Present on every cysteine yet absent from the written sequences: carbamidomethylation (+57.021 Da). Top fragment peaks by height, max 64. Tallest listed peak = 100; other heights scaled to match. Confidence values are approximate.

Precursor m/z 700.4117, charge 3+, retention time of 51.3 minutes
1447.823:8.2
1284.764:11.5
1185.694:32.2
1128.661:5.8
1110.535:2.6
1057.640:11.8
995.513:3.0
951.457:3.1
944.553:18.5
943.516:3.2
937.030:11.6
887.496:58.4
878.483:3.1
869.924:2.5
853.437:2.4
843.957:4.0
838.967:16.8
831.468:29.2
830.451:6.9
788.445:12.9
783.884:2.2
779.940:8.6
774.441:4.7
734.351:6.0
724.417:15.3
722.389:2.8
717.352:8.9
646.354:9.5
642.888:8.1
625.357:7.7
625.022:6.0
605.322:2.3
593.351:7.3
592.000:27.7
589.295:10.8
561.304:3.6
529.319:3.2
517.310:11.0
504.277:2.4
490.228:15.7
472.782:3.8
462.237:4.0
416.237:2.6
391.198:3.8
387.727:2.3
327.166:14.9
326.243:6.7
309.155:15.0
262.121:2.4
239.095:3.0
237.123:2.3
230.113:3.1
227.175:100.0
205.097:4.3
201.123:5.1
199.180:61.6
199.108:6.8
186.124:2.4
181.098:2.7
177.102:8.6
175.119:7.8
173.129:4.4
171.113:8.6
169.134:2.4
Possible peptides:
  LLVPTQYVGAIIGKEGATIR | 0.99
Mods: none | Molecular formula: C96H163N25O27 | Error: -0.8 ppm | Explained intensity: 85% | Bond coverage: 14 of 19 | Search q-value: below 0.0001 | Protein: Insulin-like growth factor 2 mRNA-binding protein 1 (IGF2BP1, Q9NZI8) | Position in protein: 200-219 | Species: Homo sapiens | Observed mass: 2098.213 Da | Order taken from the database: G9-A10, G16-I19
Fragment ions: 171.11 internal-IG; 175.12 y1; 181.10 internal-PT-H2O; 186.12 y3-H2O²⁺; 199.11 internal-PT; 199.18 a2; 227.18 b2; 230.11 internal-TQ; 309.16 internal-PTQ-H2O; 326.24 b3; 327.17 internal-PTQ; 387.73 y7²⁺; 391.20 internal-QYV; 416.24 y8²⁺; 472.78 y9²⁺; 490.23 internal-PTQY; 517.31 y5; 529.32 y10²⁺; 589.30 internal-PTQYV; 592.00 y17³⁺; 593.35 y12²⁺; 625.02 y18³⁺; 625.36 y18³⁺ isotope; 642.89 y13²⁺; 646.35 y6; 724.42 y14²⁺; 774.44 y7; 788.45 y15²⁺; 830.45 y16-NH3²⁺; 831.47 y8; 838.97 y16²⁺; 878.48 y17-H2O²⁺; 887.50 y17²⁺; 937.03 y18²⁺; 944.55 y9; 1057.64 y10; 1185.69 y12; 1284.76 y13; 1447.82 y14

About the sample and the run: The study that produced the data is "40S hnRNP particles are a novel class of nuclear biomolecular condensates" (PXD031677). Derived from Homo sapiens. Digested with trypsin.